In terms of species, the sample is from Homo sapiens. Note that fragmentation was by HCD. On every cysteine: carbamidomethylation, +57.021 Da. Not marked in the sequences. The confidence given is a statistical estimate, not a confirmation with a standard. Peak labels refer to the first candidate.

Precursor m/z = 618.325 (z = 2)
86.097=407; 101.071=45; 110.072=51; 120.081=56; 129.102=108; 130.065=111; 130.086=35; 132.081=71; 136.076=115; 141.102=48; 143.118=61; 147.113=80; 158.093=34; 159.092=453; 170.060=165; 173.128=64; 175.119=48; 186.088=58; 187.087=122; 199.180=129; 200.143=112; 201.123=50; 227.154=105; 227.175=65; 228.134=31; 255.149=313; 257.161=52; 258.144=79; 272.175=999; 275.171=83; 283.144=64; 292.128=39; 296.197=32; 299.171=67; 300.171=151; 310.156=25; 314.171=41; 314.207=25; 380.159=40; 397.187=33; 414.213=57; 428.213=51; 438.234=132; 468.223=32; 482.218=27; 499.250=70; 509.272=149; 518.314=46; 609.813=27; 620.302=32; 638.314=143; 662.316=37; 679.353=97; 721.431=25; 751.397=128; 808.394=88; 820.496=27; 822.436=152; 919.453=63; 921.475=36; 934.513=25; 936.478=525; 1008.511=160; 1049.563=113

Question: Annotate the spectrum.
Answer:
* 147.113 = y1 +K
* 275.171 = y2 +Q
* 438.234 = y3 +Y
* 509.272 = y4 +A
* 638.314 = y5 +E
* 751.397 = y6 +L
* 822.436 = y7 +A
* 936.478 = y8 +N
* 1049.563 = y9 +I
* 300.171 = b2 +WI
* 414.213 = b3 +N
* 129.102 = y1-18
* 130.086 = y1-17
* 257.161 = y2-18
* 258.144 = y2-17
* 620.302 = y5-18
* 919.453 = y8-17
* 397.187 = b3-17
* 468.223 = b4-17
* 272.175 = a2
* 609.813 = precursor-17(2+)
* 158.093 = internal-NA-28
* 186.088 = internal-NA
* 228.134 = internal-IN
* 292.128 = internal-YQ
* 299.171 = internal-INA
* 314.171 = internal-ALE
* 428.213 = internal-NALE
* 86.097 = imm(L/I)
* 101.071 = imm(Q)
* 136.076 = imm(Y)
* 159.092 = imm(W)

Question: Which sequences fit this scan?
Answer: WINALEAYQK
Confidence: confident

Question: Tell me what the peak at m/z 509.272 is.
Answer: The ion at m/z 509.272 is y4, corresponding to the last 4 residues (AYQK), charge 1+.